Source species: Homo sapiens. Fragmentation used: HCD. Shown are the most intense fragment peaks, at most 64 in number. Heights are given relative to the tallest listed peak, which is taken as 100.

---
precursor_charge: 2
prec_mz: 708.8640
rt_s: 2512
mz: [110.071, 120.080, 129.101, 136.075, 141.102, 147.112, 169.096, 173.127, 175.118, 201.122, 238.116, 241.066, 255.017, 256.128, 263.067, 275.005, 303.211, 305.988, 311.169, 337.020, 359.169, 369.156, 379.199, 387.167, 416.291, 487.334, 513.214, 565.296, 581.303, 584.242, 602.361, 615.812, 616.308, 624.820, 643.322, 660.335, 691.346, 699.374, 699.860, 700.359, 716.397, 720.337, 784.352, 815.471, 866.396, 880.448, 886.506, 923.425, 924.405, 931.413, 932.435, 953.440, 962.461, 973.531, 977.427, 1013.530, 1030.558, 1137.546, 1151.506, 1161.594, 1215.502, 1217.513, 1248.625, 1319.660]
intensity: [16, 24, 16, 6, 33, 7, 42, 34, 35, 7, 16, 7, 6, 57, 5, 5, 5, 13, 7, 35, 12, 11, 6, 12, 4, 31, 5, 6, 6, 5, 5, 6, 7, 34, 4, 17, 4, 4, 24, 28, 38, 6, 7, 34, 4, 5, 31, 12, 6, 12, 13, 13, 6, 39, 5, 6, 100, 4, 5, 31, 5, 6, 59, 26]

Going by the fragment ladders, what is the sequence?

The neutral mass is 1415.713 Da for the 2+ precursor at m/z 708.8640.

y series read C-terminus first; origin at water plus a proton (19.018):
y1 175.118: +156.100 = R
y2 303.211: +128.093 = K
y3 416.291: +113.080 = L/I
y4 487.334: +71.043 = A
y5 602.361: +115.027 = D
y6 716.397: +114.036 = N
y7 815.471: +99.074 = V
y8 886.506: +71.035 = A
y9 973.531: +87.025 = S
y10 1030.558: +57.027 = G
y11 1161.594: +131.036 = M
y12 1248.625: +87.031 = S
y13 1319.660: +71.035 = A
Going from the last y ion to the whole peptide (MH+): 97.06 = P

b ladder as read from the N-terminus, with a proton (1.007) as the base:
b2 169.096: +168.089 = a gap, perhaps A + P
b3 256.128: +87.032 = S
b4 387.167: +131.039 = M

The match is the peptide PASMGSAVNDALKR. Its calculated mass is 1415.719 Da. The steps do not tell L from I, so the letters chosen there are not shown by the ladders.

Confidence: secure
Fragment annotation: {"a2+": 141.10, "b2+": 169.10, "y1+": 175.12, "b3-H2O+": 238.12, "b3+": 256.13, "y2+": 303.21, "b4-H2O+": 369.16, "b4+": 387.17, "y3+": 416.29, "y4+": 487.33, "b6-H2O+": 513.21, "y11++": 581.30, "b7-H2O+": 584.24, "y5+": 602.36, "y12-H2O++": 615.81, "y12-NH3++": 616.31, "y12++": 624.82, "y13++": 660.34, "y6-NH3+": 699.37, "parent-H2O++": 699.86, "parent-NH3++": 700.36, "y6+": 716.40, "y7+": 815.47, "y8+": 886.51, "y9+": 973.53, "y10-NH3+": 1013.53, "y10+": 1030.56, "y11+": 1161.59, "y12+": 1248.63, "y13+": 1319.66}